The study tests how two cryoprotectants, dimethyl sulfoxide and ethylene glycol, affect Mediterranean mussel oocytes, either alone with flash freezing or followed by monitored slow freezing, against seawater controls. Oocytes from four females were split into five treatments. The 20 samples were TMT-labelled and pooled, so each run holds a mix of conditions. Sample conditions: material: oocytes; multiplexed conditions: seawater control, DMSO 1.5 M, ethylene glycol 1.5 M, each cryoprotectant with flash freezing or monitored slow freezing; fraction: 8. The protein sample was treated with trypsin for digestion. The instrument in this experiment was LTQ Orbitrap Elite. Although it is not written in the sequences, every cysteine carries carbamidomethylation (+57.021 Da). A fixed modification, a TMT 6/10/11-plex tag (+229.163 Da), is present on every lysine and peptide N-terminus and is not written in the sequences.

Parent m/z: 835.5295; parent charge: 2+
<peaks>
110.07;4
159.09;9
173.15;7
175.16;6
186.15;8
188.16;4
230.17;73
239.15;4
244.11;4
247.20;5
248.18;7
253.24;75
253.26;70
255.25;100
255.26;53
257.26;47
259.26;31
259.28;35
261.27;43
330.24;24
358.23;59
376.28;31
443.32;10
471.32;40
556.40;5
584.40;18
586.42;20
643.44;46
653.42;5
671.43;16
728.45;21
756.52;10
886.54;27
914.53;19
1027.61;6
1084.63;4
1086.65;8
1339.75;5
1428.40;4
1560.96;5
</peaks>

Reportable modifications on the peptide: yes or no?
No modifications to list.

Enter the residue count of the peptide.
Number of residues: 11.

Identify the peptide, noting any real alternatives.
QLLSGWIGPIK
Estimated confidence: 99%
Also possible: none in contention

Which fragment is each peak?
y1 376.28
y3 586.42
y4 643.44
y5 756.52
y8 1086.65
b1 358.23
b2 471.32
b3 584.40
b4 671.43
b5 728.45
b6 914.53
b7 1027.61
b8 1084.63
b4-H2O 653.42
a1 330.24
a2 443.32
a3 556.40
a6 886.54
W immonium 159.09
tag ion 230.17